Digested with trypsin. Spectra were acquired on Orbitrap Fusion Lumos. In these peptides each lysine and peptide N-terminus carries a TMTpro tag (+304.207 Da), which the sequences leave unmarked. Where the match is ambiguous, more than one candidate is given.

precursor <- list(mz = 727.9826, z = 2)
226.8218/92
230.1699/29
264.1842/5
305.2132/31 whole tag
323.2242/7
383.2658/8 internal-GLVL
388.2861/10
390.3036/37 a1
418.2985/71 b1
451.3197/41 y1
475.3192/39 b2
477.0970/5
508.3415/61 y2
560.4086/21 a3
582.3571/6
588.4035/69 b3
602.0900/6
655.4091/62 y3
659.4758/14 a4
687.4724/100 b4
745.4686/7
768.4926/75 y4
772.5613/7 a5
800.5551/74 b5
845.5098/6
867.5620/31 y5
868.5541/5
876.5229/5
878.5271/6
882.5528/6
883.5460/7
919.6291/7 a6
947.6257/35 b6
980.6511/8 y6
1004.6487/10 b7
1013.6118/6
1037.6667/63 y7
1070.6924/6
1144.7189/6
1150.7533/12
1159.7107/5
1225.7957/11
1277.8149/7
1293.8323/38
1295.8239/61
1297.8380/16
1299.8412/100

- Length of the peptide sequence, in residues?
  Residue count: 8.

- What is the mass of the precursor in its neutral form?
  1453.951 Da, i.e. (m/z − 1.00728) × 2.

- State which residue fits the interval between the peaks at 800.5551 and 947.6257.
  The observed gap, 147.0706, agrees with the residue mass of phenylalanine (F), 147.0684.

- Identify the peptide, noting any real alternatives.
  IGLVLFGK (secure)